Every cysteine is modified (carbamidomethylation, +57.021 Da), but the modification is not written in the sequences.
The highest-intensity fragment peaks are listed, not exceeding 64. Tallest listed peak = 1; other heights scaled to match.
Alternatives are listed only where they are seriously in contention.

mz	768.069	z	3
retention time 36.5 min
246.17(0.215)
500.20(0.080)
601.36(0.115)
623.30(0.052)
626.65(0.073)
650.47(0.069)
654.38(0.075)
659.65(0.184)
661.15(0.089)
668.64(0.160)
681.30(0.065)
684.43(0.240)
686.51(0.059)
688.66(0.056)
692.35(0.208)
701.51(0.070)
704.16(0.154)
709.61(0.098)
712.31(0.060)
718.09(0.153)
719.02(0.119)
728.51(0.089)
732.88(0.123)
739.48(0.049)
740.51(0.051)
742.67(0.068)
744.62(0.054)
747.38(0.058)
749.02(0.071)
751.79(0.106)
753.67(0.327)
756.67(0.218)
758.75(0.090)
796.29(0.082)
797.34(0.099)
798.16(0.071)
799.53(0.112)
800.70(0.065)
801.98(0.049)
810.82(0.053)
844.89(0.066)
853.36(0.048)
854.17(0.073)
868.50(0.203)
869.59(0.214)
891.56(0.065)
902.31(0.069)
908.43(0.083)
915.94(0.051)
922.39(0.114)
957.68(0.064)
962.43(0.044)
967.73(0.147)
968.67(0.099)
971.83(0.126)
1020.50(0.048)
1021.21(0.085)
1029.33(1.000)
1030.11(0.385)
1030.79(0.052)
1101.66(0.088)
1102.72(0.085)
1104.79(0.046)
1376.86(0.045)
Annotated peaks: 246.17: y2 | 500.20: b4 | 601.36: y11(2+) | 668.64: b12(2+) | 684.43: y6 | 688.66: y13(2+) | 692.35: y19(3+) | 718.09: b13(2+) | 753.67: b14(2+) | 797.34: y7 | 799.53: b7 | 800.70: b7+i | 801.98: y15(2+) | 868.50: y8 | 902.31: y17(2+) | 922.39: b17(2+) | 967.73: y9 | 968.67: y9+i | 971.83: b18(2+) | 1029.33: b19(2+) | 1101.66: b10 | 1104.79: y10
Best hit: LDRDSLVQSSPHVALSHVDAR
Confidence in the match: almost certain, 99%
Alternative assignments: -
Elemental formula: C97H160N32O33; Bond coverage: 14 of 20; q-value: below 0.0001; Observed mass: 2301.185 Da

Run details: In terms of species, the sample is from Canis lupus familiaris. Sample details: treatment: GST-galectin 8 pull-down; extract: apical biotinylation and two-step affinity purification. Digestion enzyme: trypsin. Instrument: LTQ Orbitrap Elite (fragmentation by CID). Fragment m/z values are accurate only to about 0.5.